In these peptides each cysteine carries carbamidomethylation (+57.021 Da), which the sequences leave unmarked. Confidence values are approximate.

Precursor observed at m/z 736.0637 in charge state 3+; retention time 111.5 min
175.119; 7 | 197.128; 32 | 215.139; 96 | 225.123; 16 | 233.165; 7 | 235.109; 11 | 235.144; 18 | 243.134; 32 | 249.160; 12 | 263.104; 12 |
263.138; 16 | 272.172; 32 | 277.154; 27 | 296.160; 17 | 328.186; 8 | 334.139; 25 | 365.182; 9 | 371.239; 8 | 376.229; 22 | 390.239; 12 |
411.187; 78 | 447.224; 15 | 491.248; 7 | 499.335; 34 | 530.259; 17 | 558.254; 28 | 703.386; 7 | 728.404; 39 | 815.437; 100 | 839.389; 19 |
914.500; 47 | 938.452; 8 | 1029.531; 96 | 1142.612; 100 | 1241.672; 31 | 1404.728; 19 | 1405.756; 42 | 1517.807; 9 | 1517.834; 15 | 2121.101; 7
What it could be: {"ELADFIIYVIDVSGGDKVPR": "99%"}
Precursor error: +0.5 ppm | Bonds covered: 12 of 19 | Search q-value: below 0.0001 | Protein: CobW/HypB/UreG nucleotide-binding domain-containing protein (SMACR_06217, A0A8S8ZUL7) | Measured neutral mass: 2205.169 Da | Residues the ladder does not order: E1-L2, A3-I6, I7-Y8, G14-D16
Peak identities:
- y11, 1142.612
- y8, 815.437
- a2, 215.139
- y10, 1029.531
- b4-H2O, 411.187
- y9, 914.500
- y7, 728.404
- y4, 499.335
- y2, 272.172
- int(VP), 197.128
- b2, 243.134
- y12, 1241.672
- b5-H2O, 558.254
- int(IY), 277.154
- int(ADF), 334.139
- int(YV-CO), 235.144
- b3-H2O, 296.160
- b2-H2O, 225.123
- int(YV), 263.138
- y14, 1517.834
- int(LADF), 447.224
- int(IY-CO), 249.160
- int(IIY), 390.239
- int(DF), 263.104
- int(DF-CO), 235.109
- y3, 371.239
- int(VID), 328.186
- int(YVID), 491.248
- y1, 175.119

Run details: Sample source (organism): Sordaria macrospora. The sample: strain: R19027 (wild type); genotype: wild type; genome: PRJNA391581; material: mycelium; time: 7 days; medium: BMM liquid medium; method: trypsin digestion, pH 8. Digest: trypsin.